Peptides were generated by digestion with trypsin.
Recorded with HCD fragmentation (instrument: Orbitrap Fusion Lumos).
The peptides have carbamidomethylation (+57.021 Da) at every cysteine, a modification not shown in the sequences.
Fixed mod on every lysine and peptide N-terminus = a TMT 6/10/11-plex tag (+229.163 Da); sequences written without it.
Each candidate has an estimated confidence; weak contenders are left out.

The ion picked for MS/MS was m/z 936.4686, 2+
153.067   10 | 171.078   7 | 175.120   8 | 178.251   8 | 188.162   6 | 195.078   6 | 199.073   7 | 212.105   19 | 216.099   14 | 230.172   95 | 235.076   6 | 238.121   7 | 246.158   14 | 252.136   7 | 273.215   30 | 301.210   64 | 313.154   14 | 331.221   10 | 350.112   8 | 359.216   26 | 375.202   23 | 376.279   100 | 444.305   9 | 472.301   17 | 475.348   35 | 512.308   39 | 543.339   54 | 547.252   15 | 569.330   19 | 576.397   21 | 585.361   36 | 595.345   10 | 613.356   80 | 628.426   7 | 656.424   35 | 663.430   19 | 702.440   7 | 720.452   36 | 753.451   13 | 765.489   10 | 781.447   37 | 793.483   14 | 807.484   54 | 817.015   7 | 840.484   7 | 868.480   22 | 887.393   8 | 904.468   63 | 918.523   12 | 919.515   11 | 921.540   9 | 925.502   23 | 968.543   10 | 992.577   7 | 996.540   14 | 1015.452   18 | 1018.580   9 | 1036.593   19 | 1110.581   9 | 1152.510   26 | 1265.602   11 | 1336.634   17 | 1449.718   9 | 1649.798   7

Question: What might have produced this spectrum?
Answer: EIAIHQAM[Oxidation]GEGDEAR (prob. 99%)

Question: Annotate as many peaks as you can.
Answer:
230.172  cleaved tag
904.468  p-CH4SO++
543.339  b3
656.424  b4
359.216  b1
1152.510  y11-CH4SO
375.202  y3
1015.452  y10-CH4SO
1336.634  y13-CH4SO
472.301  b2
547.252  y5
246.158  y2
793.483  b5
1265.602  y12-CH4SO
331.221  a1
765.489  a5
1449.718  y14-CH4SO
921.540  b6
444.305  a2
175.120  y1
887.393  y9-CH4SO
628.426  a4
992.577  b7

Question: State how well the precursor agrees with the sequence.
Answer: Using the theoretical m/z of 936.4596, one obtains an error of +9.6 ppm.